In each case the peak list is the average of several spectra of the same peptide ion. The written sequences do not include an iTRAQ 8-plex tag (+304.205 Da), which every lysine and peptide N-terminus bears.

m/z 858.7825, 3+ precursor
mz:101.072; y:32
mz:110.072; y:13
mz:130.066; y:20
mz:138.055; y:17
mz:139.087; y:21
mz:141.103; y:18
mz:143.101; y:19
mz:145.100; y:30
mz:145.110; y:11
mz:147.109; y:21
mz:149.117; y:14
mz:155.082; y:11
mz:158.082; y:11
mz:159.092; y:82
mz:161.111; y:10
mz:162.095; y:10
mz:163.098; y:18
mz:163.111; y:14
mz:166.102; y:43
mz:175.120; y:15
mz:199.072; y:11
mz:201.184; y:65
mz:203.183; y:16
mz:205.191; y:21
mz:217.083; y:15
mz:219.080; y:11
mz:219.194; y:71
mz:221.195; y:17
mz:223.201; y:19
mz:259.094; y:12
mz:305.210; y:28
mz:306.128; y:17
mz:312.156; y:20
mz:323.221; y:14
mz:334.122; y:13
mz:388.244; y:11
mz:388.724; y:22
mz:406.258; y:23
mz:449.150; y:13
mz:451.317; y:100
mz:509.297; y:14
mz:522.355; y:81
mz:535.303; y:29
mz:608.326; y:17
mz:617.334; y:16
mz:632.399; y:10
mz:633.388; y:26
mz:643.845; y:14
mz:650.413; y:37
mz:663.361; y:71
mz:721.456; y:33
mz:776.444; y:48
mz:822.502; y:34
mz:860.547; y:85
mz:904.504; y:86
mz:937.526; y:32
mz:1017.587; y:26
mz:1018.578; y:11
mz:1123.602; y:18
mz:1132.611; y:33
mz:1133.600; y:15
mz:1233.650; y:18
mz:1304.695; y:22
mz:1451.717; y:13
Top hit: TEQLQLDTAM(+15.99)WDTAQAK
Confidence: high, 99%
Other contenders: none
PTMs: oxidation on M10; Chemical formula: C97[13C]14H180N28[15N]2O37S; Monoisotopic mass: 2573.3257 Da; Explained intensity: 56%
Assigned peaks: y1+ (451.317), b5+ (904.504), imm. W (159.092), y2+ (522.355), b3+ (663.361), b4+ (776.444), y3+ (650.413), y5+ (822.502), b7+ (1132.611), y4+ (721.456), y6+ (937.526), imm. Q (101.072), b2+ (535.303), intact tag (305.210), b6+ (1017.587), y3-NH3+ (633.388), b1+ (406.258), b9+ (1304.695), y7+ (1123.602), b8+ (1233.650), M(+15.99)W-CO internal (306.128), b7+ M+1 (1133.600), DT internal (217.083), M(+15.99)W internal (334.122), M(+15.99)WD internal (449.150), b6+ M+1 (1018.578), AM(+15.99) internal (219.080), DT-H2O internal (199.072), y3-H2O+ (632.399)

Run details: Organism(s): Escherichia coli. Method used for fragmentation: HCD.